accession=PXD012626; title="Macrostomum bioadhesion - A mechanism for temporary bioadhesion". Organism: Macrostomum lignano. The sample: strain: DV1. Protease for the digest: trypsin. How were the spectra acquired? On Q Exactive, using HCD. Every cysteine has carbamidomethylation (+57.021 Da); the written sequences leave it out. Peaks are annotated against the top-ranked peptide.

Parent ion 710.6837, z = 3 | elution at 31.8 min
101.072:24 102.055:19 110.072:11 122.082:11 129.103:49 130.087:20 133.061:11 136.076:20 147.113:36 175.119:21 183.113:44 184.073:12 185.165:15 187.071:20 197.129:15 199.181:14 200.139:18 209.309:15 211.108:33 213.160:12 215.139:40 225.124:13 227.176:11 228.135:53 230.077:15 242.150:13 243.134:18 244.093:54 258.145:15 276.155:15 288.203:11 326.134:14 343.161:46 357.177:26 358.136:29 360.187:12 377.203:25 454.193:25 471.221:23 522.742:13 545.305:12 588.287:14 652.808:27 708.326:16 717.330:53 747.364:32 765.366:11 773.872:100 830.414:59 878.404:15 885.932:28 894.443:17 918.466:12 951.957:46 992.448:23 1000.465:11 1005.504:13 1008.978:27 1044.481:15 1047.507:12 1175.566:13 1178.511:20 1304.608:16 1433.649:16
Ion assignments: 147.113 y(1) +K | 276.155 y(2) +E | 377.203 y(3) +T | 918.466 y(7) | 1047.507 y(8) +E | 1175.566 y(9) +Q | 588.287 y(9)++ | 1304.608 y(10) +E | 652.808 y(10)++ | 1433.649 y(11) +E | 717.330 y(11)++ | 773.872 y(12)++ +L | 830.414 y(13)++ +L | 894.443 y(14)++ +Q | 951.957 y(15)++ +D | 1008.978 y(16)++ +N | 228.135 b(2) +LN | 343.161 b(3) +D | 471.221 b(4) +Q | 129.103 y(1)-H2O | 130.087 y(1)-NH3 | 258.145 y(2)-H2O | 708.326 y(11)-H2O++ | 885.932 y(14)-NH3++ | 1000.465 y(16)-NH3++ | 211.108 b(2)-NH3 | 326.134 b(3)-NH3 | 454.193 b(4)-NH3 | 200.139 a(2) | 199.181 internal LL-CO | 215.139 internal LE-CO | 225.124 internal LE-H2O | 227.176 internal LL | 230.077 internal ND | 242.150 internal QL | 243.134 internal LE | 244.093 internal DQ | 357.177 internal DQL | 358.136 internal NDQ | 101.072 Q immonium | 102.055 E immonium
First choice: LNDQLLEEQEQREQTEK
Chance of being right: 0.99
Molecular formula: C87H144N26O36 | Intensity explained: 74% | Backbone bonds with an ion: 13 of 16 | Order not fixed by the main ion series: Q11-Q14